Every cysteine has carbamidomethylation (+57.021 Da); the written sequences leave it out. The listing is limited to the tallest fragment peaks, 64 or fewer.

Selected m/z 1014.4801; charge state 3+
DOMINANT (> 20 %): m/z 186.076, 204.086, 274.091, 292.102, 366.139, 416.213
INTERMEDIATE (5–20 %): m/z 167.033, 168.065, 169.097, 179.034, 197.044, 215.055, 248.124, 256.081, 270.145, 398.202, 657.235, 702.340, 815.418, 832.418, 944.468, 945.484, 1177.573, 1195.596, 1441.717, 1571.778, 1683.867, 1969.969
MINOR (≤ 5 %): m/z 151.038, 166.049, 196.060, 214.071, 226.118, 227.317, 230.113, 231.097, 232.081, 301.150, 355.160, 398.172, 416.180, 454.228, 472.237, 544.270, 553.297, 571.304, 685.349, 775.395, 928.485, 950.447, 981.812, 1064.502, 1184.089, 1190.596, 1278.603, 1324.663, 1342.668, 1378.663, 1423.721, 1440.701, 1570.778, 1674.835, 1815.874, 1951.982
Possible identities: unknown
Precursor neutral mass: 3040.418 Da

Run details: Recorded for this sample: material: plasma. Proteolysis: trypsin. Fragmentation was done with HCD.